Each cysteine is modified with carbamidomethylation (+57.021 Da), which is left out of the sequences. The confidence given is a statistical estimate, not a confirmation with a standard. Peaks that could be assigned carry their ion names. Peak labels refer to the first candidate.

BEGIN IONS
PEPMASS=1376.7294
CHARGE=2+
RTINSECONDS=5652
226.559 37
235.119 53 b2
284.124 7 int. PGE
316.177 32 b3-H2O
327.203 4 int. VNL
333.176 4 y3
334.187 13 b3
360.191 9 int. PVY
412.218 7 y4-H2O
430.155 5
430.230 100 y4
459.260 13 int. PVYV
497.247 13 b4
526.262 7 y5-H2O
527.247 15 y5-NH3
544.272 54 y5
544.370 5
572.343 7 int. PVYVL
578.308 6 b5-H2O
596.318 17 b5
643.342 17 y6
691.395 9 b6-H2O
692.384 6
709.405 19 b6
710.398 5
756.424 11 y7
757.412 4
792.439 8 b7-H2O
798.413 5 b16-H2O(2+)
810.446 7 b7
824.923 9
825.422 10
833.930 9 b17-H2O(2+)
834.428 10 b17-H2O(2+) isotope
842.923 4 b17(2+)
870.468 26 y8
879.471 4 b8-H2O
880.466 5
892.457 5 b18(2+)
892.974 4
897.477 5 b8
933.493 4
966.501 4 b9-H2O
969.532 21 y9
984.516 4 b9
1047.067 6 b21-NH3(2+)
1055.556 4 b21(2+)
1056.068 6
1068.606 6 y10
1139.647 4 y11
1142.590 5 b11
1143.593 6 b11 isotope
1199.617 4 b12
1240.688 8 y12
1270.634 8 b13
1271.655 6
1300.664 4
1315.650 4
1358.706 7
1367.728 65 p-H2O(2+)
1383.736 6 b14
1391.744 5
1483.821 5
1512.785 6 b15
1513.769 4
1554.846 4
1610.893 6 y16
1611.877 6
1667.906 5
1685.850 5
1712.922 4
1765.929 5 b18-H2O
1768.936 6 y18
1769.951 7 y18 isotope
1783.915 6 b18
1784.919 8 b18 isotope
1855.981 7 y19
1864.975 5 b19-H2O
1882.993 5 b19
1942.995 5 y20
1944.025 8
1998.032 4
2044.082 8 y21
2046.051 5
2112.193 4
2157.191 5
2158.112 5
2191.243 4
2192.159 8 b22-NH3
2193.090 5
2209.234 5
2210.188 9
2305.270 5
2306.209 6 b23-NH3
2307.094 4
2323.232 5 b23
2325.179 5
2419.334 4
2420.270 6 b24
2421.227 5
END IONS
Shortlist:
1) HPVYVLTSSGTGALETAVVNLVNPGEK | 99%
Formula: C122H198N32O40
Monoisotopic mass: 2751.4443 Da
Error: -0.0 ppm
Share of listed intensity explained: 76%
Protein's organism: Fervidobacterium pennivorans
Observed mass: 2751.444 Da

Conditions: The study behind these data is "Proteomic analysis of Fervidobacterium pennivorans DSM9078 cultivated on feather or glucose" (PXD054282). The analysed material came from Fervidobacterium pennivorans DSM 9078. Sample conditions: strain: DSM 9078; genome: CP003260. Proteins were cut into peptides with trypsin. For these measurements the instrument was Orbitrap Exploris 480.